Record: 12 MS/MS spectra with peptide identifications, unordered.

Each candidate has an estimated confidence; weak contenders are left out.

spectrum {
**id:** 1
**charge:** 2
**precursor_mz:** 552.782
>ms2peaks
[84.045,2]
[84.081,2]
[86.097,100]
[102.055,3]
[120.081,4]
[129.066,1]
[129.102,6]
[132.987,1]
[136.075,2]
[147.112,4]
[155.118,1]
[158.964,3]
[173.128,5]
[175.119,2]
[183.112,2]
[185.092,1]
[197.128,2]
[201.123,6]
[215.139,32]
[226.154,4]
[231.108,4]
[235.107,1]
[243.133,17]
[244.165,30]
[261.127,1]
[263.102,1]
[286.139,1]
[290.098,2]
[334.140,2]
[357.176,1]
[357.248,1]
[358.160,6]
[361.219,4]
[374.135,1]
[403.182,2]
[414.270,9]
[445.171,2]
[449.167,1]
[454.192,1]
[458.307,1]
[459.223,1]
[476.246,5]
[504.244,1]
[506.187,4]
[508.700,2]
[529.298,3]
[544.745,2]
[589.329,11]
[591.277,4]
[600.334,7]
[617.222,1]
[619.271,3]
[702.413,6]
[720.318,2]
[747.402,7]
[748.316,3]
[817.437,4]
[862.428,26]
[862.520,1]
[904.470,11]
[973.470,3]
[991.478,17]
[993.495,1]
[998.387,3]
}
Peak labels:
| m/z | ion |
|---|---|
| 84.05 | E-H2O immonium |
| 84.08 | K-NH3 immonium |
| 86.10 | L/I immonium |
| 102.06 | E immonium |
| 120.08 | F immonium |
| 129.10 | y1-H2O |
| 147.11 | y1 |
| 215.14 | a2 |
| 226.15 | y2-H2O |
| 235.11 | DF-CO internal |
| 243.13 | b2 |
| 244.17 | y2 |
| 263.10 | DF internal |
| 286.14 | DGL internal |
| 334.14 | DFA internal |
| 357.18 | ADGL internal |
| 357.25 | y3 |
| 358.16 | b3 |
| 414.27 | y4 |
| 449.17 | DFAD internal |
| 529.30 | y5 |
| 600.33 | y6 |
| 720.32 | a7 |
| 747.40 | y7 |
| 748.32 | b7 |
| 862.43 | y8 |
| 991.48 | y9 |
Peptide call: IEDFADGLPK
Certainty: 0.99
Formula: C50H77N11O17
Monoisotopic mass: 1103.5499 Da

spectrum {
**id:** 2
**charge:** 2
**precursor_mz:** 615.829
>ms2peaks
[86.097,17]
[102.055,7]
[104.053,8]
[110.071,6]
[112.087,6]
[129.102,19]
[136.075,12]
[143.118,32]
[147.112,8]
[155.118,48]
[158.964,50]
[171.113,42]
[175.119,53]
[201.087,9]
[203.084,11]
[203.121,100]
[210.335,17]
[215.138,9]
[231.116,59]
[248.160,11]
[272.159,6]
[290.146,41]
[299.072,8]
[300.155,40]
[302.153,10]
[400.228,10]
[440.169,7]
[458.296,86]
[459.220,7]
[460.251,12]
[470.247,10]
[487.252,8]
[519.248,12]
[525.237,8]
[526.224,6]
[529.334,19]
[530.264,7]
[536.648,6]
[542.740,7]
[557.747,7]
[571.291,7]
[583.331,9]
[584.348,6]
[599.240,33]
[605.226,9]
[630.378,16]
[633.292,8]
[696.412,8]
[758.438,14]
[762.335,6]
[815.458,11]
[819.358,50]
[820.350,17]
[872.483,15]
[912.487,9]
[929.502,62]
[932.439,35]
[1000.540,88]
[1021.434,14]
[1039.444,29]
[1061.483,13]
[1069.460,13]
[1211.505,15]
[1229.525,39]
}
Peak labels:
| m/z | ion |
|---|---|
| 86.10 | L/I immonium |
| 104.05 | M immonium |
| 129.10 | y1-H2O |
| 147.11 | y1 |
| 203.12 | a2 |
| 231.12 | b2 |
| 248.16 | y2 |
| 302.15 | b3 |
| 458.30 | y4 |
| 529.33 | y5 |
| 630.38 | y6 |
| 758.44 | y8 |
| 815.46 | y9 |
| 872.48 | y10 |
| 929.50 | y11 |
| 1000.54 | y12 |
Peptide call: VMAGGGGATAPLTK
Certainty: 0.99
Formula: C52H91N15O17S
Monoisotopic mass: 1229.6438 Da

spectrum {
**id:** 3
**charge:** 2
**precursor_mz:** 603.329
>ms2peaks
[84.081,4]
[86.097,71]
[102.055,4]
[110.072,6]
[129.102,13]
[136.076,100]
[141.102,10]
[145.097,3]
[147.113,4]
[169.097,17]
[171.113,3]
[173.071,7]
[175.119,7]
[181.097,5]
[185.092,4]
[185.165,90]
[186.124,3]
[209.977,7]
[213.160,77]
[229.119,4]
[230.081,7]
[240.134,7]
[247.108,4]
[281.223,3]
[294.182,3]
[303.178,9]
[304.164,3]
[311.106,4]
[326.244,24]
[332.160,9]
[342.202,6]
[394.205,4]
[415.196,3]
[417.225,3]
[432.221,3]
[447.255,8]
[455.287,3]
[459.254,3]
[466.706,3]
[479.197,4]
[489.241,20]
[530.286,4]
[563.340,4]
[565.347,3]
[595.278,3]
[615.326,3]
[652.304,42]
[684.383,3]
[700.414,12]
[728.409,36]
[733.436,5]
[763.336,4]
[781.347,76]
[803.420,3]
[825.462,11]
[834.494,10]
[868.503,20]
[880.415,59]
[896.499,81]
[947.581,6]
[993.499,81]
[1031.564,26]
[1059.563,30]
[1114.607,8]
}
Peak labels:
| m/z | ion |
|---|---|
| 86.10 | L/I immonium |
| 102.06 | E immonium |
| 136.08 | Y immonium |
| 175.12 | y1 |
| 185.17 | a2 |
| 213.16 | b2 |
| 229.12 | VE internal |
| 303.18 | y3 |
| 326.24 | b3 |
| 342.20 | LVE internal |
| 415.20 | y4-NH3 |
| 432.22 | y4 |
| 489.24 | y5 |
| 652.30 | y6 |
| 763.34 | y7-H2O |
| 781.35 | y7 |
| 880.42 | y8 |
| 993.50 | y9 |
Peptide call: LVLVEYGEGAR
Certainty: 0.99
Formula: C54H88N14O17
Monoisotopic mass: 1204.6452 Da

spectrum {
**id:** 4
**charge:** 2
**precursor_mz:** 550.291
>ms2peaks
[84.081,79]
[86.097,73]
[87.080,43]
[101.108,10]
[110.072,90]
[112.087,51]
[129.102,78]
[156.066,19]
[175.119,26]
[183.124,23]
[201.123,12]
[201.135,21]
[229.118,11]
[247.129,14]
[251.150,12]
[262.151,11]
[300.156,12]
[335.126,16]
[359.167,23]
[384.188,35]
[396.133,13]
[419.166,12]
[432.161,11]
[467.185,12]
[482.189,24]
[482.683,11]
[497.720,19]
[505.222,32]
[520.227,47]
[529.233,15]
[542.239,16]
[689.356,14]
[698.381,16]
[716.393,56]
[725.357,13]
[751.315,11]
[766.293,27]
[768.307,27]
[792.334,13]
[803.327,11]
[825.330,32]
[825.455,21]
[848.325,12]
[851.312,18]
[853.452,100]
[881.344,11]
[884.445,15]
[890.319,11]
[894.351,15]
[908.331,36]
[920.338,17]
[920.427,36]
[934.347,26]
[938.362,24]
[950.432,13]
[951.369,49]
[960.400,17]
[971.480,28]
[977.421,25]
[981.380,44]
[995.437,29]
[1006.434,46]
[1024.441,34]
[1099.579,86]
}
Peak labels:
| m/z | ion |
|---|---|
| 84.08 | K-NH3 immonium |
| 86.10 | L/I immonium |
| 101.11 | a1 |
| 110.07 | H immonium |
| 229.12 | y2-H2O |
| 247.13 | y2 |
| 384.19 | y3 |
| 698.38 | b8-H2O |
| 716.39 | b8 |
| 825.46 | a9 |
| 853.45 | b9 |
| 884.45 | y9 |
| 971.48 | y10 |
| 1099.58 | prec |
Peptide call: KSGSGVSIHID
Certainty: 0.90
Formula: C46H78N14O17
Monoisotopic mass: 1098.5669 Da

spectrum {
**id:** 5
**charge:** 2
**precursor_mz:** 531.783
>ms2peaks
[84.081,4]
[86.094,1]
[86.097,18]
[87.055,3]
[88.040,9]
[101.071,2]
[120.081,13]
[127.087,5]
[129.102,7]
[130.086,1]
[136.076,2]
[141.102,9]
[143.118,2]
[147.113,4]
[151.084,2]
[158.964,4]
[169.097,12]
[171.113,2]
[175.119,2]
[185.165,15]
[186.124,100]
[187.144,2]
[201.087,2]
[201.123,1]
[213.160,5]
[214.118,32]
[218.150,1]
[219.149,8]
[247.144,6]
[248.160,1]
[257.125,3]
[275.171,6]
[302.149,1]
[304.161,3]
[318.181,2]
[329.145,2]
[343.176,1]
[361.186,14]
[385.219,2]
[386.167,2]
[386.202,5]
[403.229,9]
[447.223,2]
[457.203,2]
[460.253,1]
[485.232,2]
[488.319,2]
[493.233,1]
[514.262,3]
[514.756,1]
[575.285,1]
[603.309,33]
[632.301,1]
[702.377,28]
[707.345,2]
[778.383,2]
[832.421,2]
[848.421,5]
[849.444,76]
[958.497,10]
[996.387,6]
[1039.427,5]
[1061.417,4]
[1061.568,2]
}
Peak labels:
| m/z | ion |
|---|---|
| 84.08 | K-NH3 immonium |
| 87.06 | a1 |
| 101.07 | Q immonium |
| 120.08 | F immonium |
| 129.10 | y1-H2O |
| 130.09 | y1-NH3 |
| 143.12 | VA-CO internal |
| 147.11 | y1 |
| 171.11 | VA internal |
| 186.12 | a2 |
| 201.09 | AE internal |
| 201.12 | y2-NH3 |
| 214.12 | b2 |
| 218.15 | y2 |
| 219.15 | VF-CO internal |
| 247.14 | VF internal |
| 257.13 | QGA internal |
| 275.17 | y3 |
| 318.18 | FVA internal |
| 329.15 | AEQ internal |
| 343.18 | b3-H2O |
| 361.19 | b3 |
| 385.22 | y4-H2O |
| 386.17 | AEQG internal |
| 386.20 | y4-NH3 |
| 403.23 | y4 |
| 447.22 | FVAE internal |
| 460.25 | b4 |
| 514.26 | b5-NH3 |
| 603.31 | y6 |
| 702.38 | y7 |
| 832.42 | y8-NH3 |
| 849.44 | y8 |
Peptide call: NVFVAEQGAK
Certainty: 0.99
Formula: C47H75N13O15
Monoisotopic mass: 1061.5506 Da

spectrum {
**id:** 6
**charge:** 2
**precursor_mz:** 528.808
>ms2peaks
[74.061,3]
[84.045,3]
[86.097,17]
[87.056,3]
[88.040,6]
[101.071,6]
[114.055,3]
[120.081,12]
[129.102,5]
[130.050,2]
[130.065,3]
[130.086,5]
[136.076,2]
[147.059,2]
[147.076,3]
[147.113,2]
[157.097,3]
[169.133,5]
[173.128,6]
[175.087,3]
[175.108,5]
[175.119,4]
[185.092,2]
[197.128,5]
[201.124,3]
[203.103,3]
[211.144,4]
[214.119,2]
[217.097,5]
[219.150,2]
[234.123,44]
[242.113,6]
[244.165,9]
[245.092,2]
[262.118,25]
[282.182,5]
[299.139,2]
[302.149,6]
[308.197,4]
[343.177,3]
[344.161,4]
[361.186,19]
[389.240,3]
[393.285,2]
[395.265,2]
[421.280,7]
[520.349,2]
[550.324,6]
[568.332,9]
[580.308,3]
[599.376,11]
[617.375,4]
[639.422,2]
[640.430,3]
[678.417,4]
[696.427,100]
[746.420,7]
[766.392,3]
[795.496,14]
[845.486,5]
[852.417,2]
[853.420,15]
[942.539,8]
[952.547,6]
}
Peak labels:
| m/z | ion |
|---|---|
| 84.05 | E-H2O immonium |
| 86.10 | L/I immonium |
| 87.06 | a1 |
| 120.08 | F immonium |
| 129.10 | y1-H2O |
| 130.09 | y1-NH3 |
| 147.11 | y1 |
| 169.13 | VP-CO internal |
| 197.13 | VP internal |
| 211.14 | PL internal |
| 234.12 | a2 |
| 245.09 | b2-NH3 |
| 262.12 | b2 |
| 308.20 | PPL internal |
| 343.18 | b3-H2O |
| 344.16 | b3-NH3 |
| 361.19 | b3 |
| 389.24 | y3 |
| 421.28 | PPLL internal |
| 550.32 | PPLLE internal |
| 599.38 | y5 |
| 678.42 | y6-H2O |
| 696.43 | y6 |
| 795.50 | y7 |
Peptide call: NFVPPLLEK
Certainty: 0.99
Formula: C51H81N11O13
Monoisotopic mass: 1055.6015 Da

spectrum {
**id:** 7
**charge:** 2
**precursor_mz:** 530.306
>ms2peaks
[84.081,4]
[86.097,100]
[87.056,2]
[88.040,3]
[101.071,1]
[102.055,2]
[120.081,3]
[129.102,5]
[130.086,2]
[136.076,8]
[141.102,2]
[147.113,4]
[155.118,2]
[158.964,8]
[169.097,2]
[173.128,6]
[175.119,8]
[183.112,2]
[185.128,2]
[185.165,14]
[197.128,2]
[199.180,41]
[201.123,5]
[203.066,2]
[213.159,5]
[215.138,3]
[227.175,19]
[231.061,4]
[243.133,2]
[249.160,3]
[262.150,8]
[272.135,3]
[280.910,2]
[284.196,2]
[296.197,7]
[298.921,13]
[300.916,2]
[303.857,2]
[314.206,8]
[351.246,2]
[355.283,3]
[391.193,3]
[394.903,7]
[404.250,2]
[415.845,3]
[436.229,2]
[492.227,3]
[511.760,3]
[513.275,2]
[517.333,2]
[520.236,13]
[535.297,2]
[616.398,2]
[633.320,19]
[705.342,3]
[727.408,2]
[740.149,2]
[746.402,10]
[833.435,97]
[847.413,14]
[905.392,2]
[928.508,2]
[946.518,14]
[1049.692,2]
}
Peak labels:
| m/z | ion |
|---|---|
| 86.10 | L/I immonium |
| 102.06 | E immonium |
| 173.13 | LS-CO internal |
| 175.12 | y1 |
| 183.11 | LS-H2O internal |
| 199.18 | a2 |
| 201.12 | LS internal |
| 215.14 | LE-CO internal |
| 227.18 | b2 |
| 243.13 | LE internal |
| 262.15 | y2 |
| 296.20 | b3-H2O |
| 314.21 | b3 |
| 391.19 | y3 |
| 520.24 | y4 |
| 633.32 | y5 |
| 746.40 | y6 |
| 833.44 | y7 |
| 928.51 | y8-H2O |
| 946.52 | y8 |
Peptide call: ILSLLEESR
Certainty: 0.99
Formula: C46H82N12O16
Monoisotopic mass: 1058.5972 Da

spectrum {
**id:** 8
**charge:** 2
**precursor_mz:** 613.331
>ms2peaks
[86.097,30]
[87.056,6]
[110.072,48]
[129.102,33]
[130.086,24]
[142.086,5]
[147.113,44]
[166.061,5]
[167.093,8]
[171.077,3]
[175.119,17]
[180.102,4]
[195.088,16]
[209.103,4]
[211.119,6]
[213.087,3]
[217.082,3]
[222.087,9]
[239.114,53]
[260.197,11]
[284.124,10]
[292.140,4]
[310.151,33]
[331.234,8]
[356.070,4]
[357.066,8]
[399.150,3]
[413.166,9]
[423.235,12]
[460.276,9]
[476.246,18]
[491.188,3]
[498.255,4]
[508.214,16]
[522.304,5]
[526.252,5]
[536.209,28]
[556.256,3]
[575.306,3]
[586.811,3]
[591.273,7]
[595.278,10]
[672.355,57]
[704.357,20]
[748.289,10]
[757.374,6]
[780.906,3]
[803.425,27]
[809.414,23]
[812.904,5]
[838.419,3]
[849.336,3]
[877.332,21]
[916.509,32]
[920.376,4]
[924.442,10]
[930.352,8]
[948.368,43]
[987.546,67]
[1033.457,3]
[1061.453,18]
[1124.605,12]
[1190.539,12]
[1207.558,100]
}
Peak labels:
| m/z | ion |
|---|---|
| 86.10 | L/I immonium |
| 110.07 | H immonium |
| 175.12 | y1 |
| 211.12 | a2 |
| 239.11 | b2 |
| 292.14 | b3-H2O |
| 310.15 | b3 |
| 423.24 | b4 |
| 476.25 | y4 |
| 522.30 | b5 |
| 591.27 | y5 |
| 704.36 | y6 |
| 803.43 | y7 |
| 916.51 | y8 |
| 987.55 | y9 |
| 1124.61 | y10 |
Peptide call: THALVLDVSDR
Certainty: 0.99
Formula: C52H88N16O18
Monoisotopic mass: 1224.6463 Da

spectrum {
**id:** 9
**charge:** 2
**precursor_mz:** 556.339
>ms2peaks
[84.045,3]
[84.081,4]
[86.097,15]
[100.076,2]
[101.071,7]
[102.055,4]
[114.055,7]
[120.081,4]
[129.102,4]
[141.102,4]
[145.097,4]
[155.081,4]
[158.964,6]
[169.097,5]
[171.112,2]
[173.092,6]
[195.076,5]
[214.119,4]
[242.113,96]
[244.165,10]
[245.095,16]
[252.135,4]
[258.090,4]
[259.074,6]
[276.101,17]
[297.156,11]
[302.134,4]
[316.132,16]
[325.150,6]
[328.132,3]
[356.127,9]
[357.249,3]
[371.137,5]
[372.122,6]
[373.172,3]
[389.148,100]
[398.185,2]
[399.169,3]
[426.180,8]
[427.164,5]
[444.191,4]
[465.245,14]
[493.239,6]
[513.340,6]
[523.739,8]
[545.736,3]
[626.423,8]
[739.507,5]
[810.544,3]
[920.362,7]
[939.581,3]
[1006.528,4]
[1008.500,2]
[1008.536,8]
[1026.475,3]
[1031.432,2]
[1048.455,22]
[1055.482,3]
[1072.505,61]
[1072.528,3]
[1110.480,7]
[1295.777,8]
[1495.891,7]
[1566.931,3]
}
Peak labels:
| m/z | ion |
|---|---|
| 84.05 | E-H2O immonium |
| 84.08 | K-NH3 immonium |
| 86.10 | L/I immonium |
| 102.06 | E immonium |
| 129.10 | y1-H2O |
| 145.10 | a2 |
| 155.08 | b2-H2O |
| 173.09 | b2 |
| 244.17 | y2 |
| 302.13 | b3 |
| 357.25 | y3 |
| 373.17 | b4 |
| 513.34 | y5 |
| 626.42 | y6 |
| 739.51 | y7 |
| 810.54 | y8 |
| 939.58 | y9 |
Peptide call: ATEAIIGVLPK
Certainty: 0.90
Formula: C51H90N12O15
Monoisotopic mass: 1110.6649 Da

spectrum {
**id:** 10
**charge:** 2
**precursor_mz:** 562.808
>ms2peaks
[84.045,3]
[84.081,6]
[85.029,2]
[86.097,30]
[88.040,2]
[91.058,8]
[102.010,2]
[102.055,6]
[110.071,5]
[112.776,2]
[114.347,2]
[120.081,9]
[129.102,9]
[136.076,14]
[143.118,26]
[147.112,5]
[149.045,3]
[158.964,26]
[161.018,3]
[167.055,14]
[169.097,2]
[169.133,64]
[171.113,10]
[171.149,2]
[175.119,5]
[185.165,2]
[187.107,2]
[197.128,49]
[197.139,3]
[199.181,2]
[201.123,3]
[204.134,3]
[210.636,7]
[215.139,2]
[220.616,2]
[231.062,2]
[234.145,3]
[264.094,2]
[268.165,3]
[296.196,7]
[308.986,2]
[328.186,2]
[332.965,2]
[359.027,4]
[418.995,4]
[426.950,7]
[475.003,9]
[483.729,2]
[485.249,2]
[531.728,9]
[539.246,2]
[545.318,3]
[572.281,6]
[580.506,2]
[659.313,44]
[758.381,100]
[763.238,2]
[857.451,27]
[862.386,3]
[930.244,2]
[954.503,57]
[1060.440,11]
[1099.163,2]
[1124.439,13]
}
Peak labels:
| m/z | ion |
|---|---|
| 120.08 | F immonium |
| 136.08 | Y immonium |
| 143.12 | a2 |
| 169.10 | VS-H2O internal |
| 169.13 | VP-CO internal |
| 171.11 | b2 |
| 175.12 | y1 |
| 187.11 | VS internal |
| 197.13 | VP internal |
| 268.17 | b3 |
| 296.20 | VPV internal |
| 485.25 | y3 |
| 572.28 | y4 |
| 659.31 | y5 |
| 758.38 | y6 |
| 857.45 | y7 |
| 954.50 | y8 |
Peptide call: AVPVVSSFYR
Certainty: 0.99
Formula: C53H81N13O14
Monoisotopic mass: 1123.6026 Da

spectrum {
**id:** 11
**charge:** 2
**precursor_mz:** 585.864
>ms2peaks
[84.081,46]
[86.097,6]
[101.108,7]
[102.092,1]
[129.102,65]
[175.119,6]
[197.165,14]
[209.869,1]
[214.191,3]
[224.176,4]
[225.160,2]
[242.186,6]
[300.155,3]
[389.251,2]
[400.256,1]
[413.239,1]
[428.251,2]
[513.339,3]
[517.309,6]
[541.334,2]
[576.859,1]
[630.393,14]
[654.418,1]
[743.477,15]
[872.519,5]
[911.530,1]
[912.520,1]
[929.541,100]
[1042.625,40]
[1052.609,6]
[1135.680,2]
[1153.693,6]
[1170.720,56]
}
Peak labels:
| m/z | ion |
|---|---|
| 84.08 | K-NH3 immonium |
| 86.10 | L/I immonium |
| 101.11 | a1 |
| 175.12 | y1 |
| 214.19 | a2 |
| 224.18 | b2-H2O |
| 225.16 | b2-NH3 |
| 242.19 | b2 |
| 300.16 | IGE internal |
| 389.25 | y3 |
| 400.26 | a4 |
| 413.24 | IGEI internal |
| 428.25 | b4 |
| 513.34 | a5 |
| 517.31 | y4 |
| 541.33 | b5 |
| 576.86 | prec-H2O++ |
| 630.39 | y5 |
| 654.42 | b6 |
| 743.48 | y6 |
| 872.52 | y7 |
| 911.53 | y8-H2O |
| 912.52 | y8-NH3 |
| 929.54 | y8 |
| 1042.63 | y9 |
| 1170.72 | prec |
Peptide call: KIGEIIQTLR
Certainty: 0.99
Formula: C52H95N15O15
Monoisotopic mass: 1169.7132 Da

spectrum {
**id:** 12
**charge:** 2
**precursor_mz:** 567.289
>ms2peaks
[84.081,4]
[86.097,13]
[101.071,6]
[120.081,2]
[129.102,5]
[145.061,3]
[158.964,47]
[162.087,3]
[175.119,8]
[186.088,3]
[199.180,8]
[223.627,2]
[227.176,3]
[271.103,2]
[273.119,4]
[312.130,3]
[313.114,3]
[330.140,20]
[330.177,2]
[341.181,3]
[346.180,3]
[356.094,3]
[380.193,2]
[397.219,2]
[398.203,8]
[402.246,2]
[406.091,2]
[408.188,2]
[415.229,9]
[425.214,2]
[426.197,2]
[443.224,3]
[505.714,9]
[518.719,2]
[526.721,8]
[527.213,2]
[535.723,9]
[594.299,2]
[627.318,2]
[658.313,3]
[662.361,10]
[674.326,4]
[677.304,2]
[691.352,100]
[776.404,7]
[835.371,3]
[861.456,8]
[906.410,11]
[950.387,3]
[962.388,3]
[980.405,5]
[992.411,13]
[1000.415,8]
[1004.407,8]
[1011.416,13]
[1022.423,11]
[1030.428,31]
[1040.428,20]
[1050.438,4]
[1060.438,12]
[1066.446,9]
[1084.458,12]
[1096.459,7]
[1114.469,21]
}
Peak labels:
| m/z | ion |
|---|---|
| 86.10 | L/I immonium |
| 101.07 | Q immonium |
| 145.06 | b2 |
| 175.12 | y1 |
| 273.12 | b3 |
| 312.13 | b4-H2O |
| 313.11 | b4-NH3 |
| 330.14 | b4 |
| 346.18 | y6++ |
| 415.23 | a5 |
| 425.21 | b5-H2O |
| 426.20 | b5-NH3 |
| 443.22 | b5 |
| 594.30 | y5 |
| 674.33 | y6-NH3 |
| 691.35 | y6 |
| 861.46 | y8 |
Peptide call: SGQGIPGAQYR
Certainty: 0.99
Formula: C48H76N16O16
Monoisotopic mass: 1132.5625 Da

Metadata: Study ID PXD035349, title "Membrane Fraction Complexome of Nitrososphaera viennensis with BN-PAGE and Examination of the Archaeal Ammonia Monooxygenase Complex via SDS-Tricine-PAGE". This one is from Nitrososphaera viennensis EN76. The enzyme used for digestion was trypsin. The instrument was Q Exactive HF. Charge deconvolution was applied to those fragments whose charge was readable.